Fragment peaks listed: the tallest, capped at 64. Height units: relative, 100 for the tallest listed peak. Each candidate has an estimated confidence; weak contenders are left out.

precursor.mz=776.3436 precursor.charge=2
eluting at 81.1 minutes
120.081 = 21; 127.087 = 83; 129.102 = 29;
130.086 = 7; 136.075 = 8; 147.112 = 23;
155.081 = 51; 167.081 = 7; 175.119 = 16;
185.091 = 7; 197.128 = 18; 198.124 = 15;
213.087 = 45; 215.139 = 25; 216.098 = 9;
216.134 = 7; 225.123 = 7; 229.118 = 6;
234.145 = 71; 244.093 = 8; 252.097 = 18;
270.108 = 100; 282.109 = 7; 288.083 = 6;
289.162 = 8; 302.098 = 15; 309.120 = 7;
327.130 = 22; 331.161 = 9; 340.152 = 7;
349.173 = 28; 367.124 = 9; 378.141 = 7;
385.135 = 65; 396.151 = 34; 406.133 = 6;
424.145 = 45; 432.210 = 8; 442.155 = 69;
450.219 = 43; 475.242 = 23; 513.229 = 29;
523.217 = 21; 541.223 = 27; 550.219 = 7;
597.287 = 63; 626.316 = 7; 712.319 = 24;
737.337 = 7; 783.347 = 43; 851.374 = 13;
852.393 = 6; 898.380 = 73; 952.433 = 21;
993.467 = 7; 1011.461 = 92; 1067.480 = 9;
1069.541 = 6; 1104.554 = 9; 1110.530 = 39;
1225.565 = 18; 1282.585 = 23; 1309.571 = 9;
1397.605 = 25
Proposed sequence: GPDGDVIDADFTDSK [0.99]
Mods: none
Elemental formula: C65H98N16O28
Calculated mass: 1550.6736 Da
Precursor mass error: -0.6 ppm
Matched intensity: 80%
Observed mass: 1550.673 Da
Order not shown by the fragments: G1-P2
What each peak is: 120.081 = imm(F) | 127.087 = a2 | 129.102 = y1-H2O | 130.086 = y1-NH3 | 147.112 = y1 | 155.081 = b2 | 185.091 = int. PD-CO | 213.087 = int. PD | 216.134 = y2-H2O | 229.118 = int. ID | 234.145 = y2 | 252.097 = b3-H2O | 270.108 = b3 | 288.083 = int. DGD | 302.098 = int. DAD | 309.120 = b4-H2O | 327.130 = b4 | 331.161 = y3-H2O | 349.173 = y3 | 385.135 = int. PDGD | 424.145 = b5-H2O | 432.210 = y4-H2O | 442.155 = b5 | 450.219 = y4 | 513.229 = a6 | 523.217 = b6-H2O | 541.223 = b6 | 597.287 = y5 | 712.319 = y6 | 783.347 = y7 | 898.380 = y8 | 1011.461 = y9 | 1110.530 = y10 | 1225.565 = y11 | 1282.585 = y12 | 1397.605 = y13

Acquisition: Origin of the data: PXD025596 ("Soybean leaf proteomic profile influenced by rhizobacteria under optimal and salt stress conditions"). Organism: Glycine max. Sample conditions: material: leaf; setting: growth chamber, vermiculite; time: 28 days after planting. Digested with trypsin. Data acquired on Q Exactive HF.